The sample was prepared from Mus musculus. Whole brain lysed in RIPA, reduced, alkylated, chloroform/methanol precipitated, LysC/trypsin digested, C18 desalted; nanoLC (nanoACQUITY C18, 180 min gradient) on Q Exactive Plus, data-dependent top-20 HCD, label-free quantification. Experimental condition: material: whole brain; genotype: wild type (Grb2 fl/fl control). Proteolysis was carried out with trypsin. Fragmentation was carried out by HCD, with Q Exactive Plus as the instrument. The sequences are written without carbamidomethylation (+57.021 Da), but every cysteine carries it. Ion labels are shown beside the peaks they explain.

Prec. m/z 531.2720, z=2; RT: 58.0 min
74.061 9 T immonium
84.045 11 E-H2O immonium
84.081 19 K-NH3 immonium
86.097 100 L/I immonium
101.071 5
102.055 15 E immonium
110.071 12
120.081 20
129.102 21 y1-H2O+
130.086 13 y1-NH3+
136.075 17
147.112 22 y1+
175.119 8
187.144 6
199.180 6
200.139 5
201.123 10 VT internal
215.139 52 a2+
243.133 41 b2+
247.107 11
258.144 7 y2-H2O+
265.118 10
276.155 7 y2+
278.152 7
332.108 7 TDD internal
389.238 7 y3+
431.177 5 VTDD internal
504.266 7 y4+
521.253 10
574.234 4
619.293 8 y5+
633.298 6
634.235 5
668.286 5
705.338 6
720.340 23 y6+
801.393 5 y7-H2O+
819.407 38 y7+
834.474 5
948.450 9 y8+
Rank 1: LEVTDDLEK (99%)
PTMs: none; Monoisotopic mass: 1060.5288 Da; Mass error: +0.6 ppm; Explained intensity: 75%; Bond coverage: 8 of 8; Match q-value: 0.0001; Source protein: Protein phosphatase 1A (Ppm1a, P49443); Taxon: Mus musculus; Stretches of unproven order: none